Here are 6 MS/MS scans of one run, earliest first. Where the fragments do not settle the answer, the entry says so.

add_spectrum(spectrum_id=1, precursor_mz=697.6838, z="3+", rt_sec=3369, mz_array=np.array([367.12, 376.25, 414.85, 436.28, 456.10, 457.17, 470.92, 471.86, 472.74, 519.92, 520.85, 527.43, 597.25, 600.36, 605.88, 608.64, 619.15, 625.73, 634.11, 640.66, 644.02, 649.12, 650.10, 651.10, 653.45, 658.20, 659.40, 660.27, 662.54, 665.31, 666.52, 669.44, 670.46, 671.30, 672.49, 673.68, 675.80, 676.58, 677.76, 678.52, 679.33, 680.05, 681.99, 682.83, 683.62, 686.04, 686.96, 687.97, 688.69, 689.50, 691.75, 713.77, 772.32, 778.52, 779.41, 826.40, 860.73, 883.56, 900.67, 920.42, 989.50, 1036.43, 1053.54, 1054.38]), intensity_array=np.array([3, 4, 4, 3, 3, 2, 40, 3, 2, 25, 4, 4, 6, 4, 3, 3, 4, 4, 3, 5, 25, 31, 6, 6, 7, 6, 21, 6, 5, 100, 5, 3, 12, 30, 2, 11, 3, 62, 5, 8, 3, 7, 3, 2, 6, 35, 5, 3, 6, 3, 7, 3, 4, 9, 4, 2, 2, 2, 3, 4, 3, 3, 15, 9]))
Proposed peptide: (tmt)-TSTPVRS(ph)PGGSTMM(ox)K(tmt) - 80%
Annotation:
prec-H3PO4+++	665.31
b7-H3PO4++	470.92
b7++	519.92
y8	1053.54
b12-H3PO4++	670.46
y8 isotope	1054.38
y1	376.25

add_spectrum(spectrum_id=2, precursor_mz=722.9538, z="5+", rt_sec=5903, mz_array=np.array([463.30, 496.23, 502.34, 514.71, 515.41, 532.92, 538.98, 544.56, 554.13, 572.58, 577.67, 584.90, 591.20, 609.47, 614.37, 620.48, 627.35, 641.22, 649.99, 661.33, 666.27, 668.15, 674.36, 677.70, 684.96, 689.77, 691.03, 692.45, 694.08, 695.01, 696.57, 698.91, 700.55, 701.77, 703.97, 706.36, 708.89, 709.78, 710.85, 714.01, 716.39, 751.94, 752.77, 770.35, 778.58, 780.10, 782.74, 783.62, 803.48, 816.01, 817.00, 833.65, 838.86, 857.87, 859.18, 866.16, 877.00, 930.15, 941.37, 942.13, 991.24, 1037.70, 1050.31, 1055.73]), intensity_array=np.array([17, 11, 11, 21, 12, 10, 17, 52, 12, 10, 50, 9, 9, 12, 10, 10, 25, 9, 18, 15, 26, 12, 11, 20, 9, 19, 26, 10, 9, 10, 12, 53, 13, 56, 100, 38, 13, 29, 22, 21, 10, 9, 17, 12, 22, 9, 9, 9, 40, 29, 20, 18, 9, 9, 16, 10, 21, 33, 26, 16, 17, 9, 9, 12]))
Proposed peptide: (tmt)-K(tmt)AEGATLSNATGAVESTSQAGDRGS(ph)VSSYDR - 40% / (tmt)-K(tmt)AEGATLSNATGAVESTSQAGDRGSVSS(ph)YDR - 20% / (tmt)-K(tmt)AEGATLSNATGAVESTSQAGDRGSVS(ph)SYDR - 15% / (tmt)-K(tmt)AEGATLSNATGAVESTSQAGDRGSVSSY(ph)DR - 5%
Annotation, taking the likeliest candidate:
b10++	701.77
b15++	930.15
y17++	941.37
y5	627.35
y16++	877.00
y18++	991.24

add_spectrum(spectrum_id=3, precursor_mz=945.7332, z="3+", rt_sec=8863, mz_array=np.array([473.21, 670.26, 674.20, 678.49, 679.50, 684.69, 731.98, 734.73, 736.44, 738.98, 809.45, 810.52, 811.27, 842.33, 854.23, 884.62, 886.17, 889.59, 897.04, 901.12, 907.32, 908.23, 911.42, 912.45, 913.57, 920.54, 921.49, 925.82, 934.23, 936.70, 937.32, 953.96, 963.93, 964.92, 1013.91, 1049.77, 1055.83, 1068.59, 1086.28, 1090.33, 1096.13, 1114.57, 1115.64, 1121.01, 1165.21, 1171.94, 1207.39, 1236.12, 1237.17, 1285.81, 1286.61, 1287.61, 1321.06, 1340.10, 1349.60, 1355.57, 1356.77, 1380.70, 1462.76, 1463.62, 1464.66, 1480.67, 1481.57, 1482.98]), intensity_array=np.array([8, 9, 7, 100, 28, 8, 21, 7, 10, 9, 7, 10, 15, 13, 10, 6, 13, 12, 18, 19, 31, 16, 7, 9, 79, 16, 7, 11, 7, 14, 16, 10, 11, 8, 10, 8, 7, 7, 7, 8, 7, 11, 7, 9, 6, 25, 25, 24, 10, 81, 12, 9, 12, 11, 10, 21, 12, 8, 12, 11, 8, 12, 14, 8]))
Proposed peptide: (tmt)-TLS(ph)QSSES(ph)GTLPSGPPGHTMEVSC(cam) - 20% / (tmt)-T(ph)LSQSSES(ph)GTLPSGPPGHTMEVSC(cam) - 15% / (tmt)-TLSQS(ph)SES(ph)GTLPSGPPGHTMEVSC(cam) - 10% / (tmt)-TLS(ph)QSS(ph)ESGTLPSGPPGHTMEVSC(cam) - 5%
Annotation, taking the likeliest candidate:
y13++	678.49
b22++	1285.81
b20++	1171.94
b21++	1236.12
y13	1355.57
b15-H2O++	901.12
y8	920.54
b11 isotope	1481.57
y13 isotope	1356.77
b11-H2O	1462.76
b11	1480.67
b11-H2O isotope	1463.62
y10	1114.57
b10-H2O	1349.60
y8 isotope	921.49
b5-NH3	809.45
b18++	1055.83
y10 isotope	1115.64

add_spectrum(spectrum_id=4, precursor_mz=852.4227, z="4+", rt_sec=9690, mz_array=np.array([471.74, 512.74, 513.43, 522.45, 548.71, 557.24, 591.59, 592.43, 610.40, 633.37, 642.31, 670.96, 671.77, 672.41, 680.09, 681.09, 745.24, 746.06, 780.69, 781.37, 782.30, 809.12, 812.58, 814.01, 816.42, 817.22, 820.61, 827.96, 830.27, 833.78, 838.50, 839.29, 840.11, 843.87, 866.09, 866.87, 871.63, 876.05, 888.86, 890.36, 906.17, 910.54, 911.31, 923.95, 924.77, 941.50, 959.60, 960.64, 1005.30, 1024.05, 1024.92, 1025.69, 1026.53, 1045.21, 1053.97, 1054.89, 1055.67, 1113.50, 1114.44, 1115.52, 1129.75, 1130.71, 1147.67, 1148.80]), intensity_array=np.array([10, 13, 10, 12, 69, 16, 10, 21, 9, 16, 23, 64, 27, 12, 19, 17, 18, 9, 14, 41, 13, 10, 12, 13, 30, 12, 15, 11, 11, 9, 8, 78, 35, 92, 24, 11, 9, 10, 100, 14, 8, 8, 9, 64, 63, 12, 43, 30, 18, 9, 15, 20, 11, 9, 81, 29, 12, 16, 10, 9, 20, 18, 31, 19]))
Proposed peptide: (tmt)-SPPVAMETASTGMAAVPDALDHSPSST(ph)LK(tmt) - 35% / (tmt)-SPPVAMETASTGMAAVPDALDHSPSS(ph)TLK(tmt) - 30% / (tmt)-SPPVAMETASTGMAAVPDALDHSPS(ph)STLK(tmt) - 20% / (tmt)-SPPVAMETASTGMAAVPDALDHS(ph)PSSTLK(tmt) - 10%
Annotation, taking the likeliest candidate:
y14++	888.86
y18++	1053.97
y15++	923.95
y16++	959.60
b14++	781.37
y20++	1147.67
b15++	816.42
b16++ or y23+++	866.09
b9	1113.50
y6 or b7	941.50
b6	812.58
prec-H3PO4++++	827.96
b9 isotope	1114.44
b4	610.40

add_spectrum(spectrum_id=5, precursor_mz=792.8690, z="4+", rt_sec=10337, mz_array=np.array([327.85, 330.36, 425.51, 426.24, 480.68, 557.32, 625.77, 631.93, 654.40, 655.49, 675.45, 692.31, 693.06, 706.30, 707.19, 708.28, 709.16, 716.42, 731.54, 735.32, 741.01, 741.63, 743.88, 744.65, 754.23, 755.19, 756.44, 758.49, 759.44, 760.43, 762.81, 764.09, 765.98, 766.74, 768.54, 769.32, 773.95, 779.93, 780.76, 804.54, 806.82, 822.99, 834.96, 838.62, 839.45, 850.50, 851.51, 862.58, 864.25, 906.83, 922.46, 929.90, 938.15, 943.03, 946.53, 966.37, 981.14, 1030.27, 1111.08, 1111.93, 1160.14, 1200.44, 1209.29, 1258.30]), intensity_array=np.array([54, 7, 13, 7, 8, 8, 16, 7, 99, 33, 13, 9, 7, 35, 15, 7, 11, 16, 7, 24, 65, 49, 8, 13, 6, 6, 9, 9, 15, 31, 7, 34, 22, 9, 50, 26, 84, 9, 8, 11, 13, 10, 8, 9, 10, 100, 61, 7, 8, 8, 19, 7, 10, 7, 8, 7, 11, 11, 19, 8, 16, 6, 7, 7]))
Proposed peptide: (tmt)-TYET(ph)PPPS(ph)PGLDPTFSNQPVPPDAVR - 50% / (tmt)-T(ph)YETPPPS(ph)PGLDPTFSNQPVPPDAVR - 5%
Annotation, taking the likeliest candidate:
y8	850.50
y6	654.40
y8 isotope	851.51
y6++	327.85
prec-H3PO4++++	768.54
b4-H3PO4	706.30
y6 isotope	655.49
y7-H2O	735.32
b18-H3PO4++	1111.08
b18++	1160.14
b4-H3PO4 isotope	707.19
b4	804.54
y5	557.32
b15-H3PO4++	946.53
y14++	762.81
b20-H3PO4++	1209.29
b13-H2O++	862.58

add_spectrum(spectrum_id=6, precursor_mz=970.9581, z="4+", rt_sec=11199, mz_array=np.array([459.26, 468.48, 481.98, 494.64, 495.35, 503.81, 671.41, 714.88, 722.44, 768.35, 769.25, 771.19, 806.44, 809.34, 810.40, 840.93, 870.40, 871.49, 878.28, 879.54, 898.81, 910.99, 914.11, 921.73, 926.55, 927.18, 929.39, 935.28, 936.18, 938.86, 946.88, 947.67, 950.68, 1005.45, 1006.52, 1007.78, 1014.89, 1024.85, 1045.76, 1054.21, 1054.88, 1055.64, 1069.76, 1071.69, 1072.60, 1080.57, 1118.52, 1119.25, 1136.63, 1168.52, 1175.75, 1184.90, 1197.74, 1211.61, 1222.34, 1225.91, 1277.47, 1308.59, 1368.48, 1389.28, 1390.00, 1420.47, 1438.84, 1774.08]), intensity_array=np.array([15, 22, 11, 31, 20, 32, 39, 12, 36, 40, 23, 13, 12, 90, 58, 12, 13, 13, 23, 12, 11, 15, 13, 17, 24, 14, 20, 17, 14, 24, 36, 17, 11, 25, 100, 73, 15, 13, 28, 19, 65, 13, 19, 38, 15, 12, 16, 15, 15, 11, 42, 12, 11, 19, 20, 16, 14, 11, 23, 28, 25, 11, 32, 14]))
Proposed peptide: (tmt)-SSPGLYTAPVQDSLQPTAVS(ph)PTYSSDISPVS(ph)PSR - 50% / (tmt)-SSPGLYTAPVQDSLQPTAVS(ph)PTYSSDISPVSPS(ph)R - 10% / (tmt)-SSPGLYTAPVQDSLQPTAVSPT(ph)YSSDISPVS(ph)PSR - 5% / (tmt)-SSPGLYTAPVQDSLQPTAVSPTY(ph)SSDISPVS(ph)PSR - 5%
Annotation, taking the likeliest candidate:
b8	1006.52
y7	809.34
y19++	1054.88
y7 isotope	810.40
b5	671.41
b19++	1071.69
prec-H3PO4++++	946.88
y6	722.44
b8++	503.81
y25++	1390.00
y11	1211.61
y20-H3PO4++	1069.76
y20++	1118.52
b15 or y33-H2O++	1774.08
y15++	870.40
a6	806.44

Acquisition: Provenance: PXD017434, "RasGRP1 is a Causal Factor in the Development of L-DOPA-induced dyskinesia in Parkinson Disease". The sample comes from Mus musculus. Striatum lysed in RIPA, acetone precipitated, reduced/alkylated, trypsin digested, TMT labelled and pooled; phosphopeptides enriched with Fe-NTA; nanoLC on PepMap C18 (240 min gradient), Orbitrap Fusion SPS-MS3. For digestion, trypsin was used. Spectra were acquired by CID fragmentation; the instrument was Orbitrap Fusion. The fragment scans are low resolution (about ±0.5 m/z).